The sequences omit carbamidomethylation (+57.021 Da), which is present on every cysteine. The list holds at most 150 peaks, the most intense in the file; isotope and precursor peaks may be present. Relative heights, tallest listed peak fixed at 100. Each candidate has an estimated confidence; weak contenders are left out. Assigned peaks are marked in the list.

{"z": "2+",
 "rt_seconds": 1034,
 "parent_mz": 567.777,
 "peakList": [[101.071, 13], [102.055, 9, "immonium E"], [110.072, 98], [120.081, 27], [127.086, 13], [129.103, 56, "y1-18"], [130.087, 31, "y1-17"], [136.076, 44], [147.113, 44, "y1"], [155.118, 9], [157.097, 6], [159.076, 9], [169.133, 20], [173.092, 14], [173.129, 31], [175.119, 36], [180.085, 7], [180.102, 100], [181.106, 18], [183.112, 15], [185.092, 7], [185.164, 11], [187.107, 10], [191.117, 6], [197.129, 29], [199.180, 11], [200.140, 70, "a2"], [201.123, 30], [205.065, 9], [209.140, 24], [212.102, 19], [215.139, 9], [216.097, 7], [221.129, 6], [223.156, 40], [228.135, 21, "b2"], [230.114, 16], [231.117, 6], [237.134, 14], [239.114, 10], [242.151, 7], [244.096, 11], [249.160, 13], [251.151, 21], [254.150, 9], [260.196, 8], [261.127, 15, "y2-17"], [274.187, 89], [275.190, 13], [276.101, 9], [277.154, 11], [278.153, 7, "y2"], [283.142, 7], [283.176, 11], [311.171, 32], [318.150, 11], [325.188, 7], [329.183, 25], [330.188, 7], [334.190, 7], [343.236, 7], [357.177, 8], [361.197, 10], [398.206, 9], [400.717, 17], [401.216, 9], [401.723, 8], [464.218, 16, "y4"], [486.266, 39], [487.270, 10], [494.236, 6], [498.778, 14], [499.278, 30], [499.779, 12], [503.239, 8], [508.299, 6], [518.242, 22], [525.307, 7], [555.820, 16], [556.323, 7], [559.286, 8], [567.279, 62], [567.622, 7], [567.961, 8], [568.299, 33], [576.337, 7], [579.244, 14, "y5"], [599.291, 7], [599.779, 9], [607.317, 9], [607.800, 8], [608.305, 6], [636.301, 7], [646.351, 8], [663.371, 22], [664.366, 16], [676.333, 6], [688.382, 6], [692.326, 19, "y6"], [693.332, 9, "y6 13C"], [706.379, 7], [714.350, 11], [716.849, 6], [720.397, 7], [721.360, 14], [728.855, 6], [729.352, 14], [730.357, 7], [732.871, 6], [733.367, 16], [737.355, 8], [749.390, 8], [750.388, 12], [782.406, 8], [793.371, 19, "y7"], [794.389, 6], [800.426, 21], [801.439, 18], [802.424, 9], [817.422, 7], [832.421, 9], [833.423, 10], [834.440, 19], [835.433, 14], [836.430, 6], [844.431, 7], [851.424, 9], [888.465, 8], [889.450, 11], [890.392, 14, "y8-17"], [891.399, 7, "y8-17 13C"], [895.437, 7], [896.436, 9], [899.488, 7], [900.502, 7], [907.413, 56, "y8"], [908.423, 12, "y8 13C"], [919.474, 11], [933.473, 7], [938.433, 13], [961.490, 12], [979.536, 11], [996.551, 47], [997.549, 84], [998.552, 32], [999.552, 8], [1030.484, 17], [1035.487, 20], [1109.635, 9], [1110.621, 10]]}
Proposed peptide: NLNTLDGEMK [confident]
Molecular formula: C46H79N13O18S
Theoretical neutral mass: 1133.5387 Da
Share of listed intensity explained: 17%
Backbone bonds with an ion: 7 of 9
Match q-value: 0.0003
Protein's organism: Vibrio cholerae
Precursor neutral mass: 1133.539 Da
Likely co-fragmented peptide: LM[Oxidation]GATVIPVHSGSATLK, 3+, precursor 566.65. Ions: y2 260.20, b3 318.15, y6 576.34, y7 663.37, y8 800.43, y10 996.55, y11 1109.64

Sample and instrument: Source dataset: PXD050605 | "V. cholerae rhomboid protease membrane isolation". The sample was prepared from Vibrio cholerae O1 biovar El Tor str. N16961. The peptides result from digestion with trypsin. Mass spectrometer used: Orbitrap Fusion Lumos.